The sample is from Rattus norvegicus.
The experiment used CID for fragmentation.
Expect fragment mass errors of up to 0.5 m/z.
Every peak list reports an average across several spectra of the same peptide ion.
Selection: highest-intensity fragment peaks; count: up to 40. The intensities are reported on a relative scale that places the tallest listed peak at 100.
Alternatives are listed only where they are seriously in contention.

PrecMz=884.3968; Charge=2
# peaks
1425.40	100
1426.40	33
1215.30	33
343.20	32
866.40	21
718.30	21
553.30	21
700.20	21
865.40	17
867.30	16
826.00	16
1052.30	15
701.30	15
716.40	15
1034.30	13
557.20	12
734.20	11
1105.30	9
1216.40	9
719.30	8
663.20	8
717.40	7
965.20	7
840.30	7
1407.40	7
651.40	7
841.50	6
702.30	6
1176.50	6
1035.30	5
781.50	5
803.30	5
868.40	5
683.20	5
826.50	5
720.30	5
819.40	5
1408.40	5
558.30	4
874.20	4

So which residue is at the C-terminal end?
Valine, i.e. V.

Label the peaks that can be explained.
- y3, 343.20
- y5, 553.30
- y6, 716.40
- y7, 803.30
- y8, 874.20
- y10, 1105.30
- y11, 1176.50
- b6, 663.20
- b7, 734.20
- b9, 965.20
- b10, 1052.30
- b11, 1215.30
- b13, 1425.40
- b13-H2O, 1407.40
- y9 or b10-H2O, 1034.30
- y6 M+1, 717.40
- b11 M+1, 1216.40
- b13 M+1, 1426.40

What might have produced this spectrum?
NM(+15.99)C(+57.02)GLAAC(+57.02)ASYPIPQV (very high)

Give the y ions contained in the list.
y3, y5, y6, y7, y8, y10 and y11.

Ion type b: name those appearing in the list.
b6, b7, b9, b10, b11 and b13.

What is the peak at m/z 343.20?
The ion y3 gives the peak at m/z 343.20; it corresponds to the last 3 residues (PQV), charge 1+.

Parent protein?
Pro-cathepsin H (Ctsh, P00786), residues 318 to 333.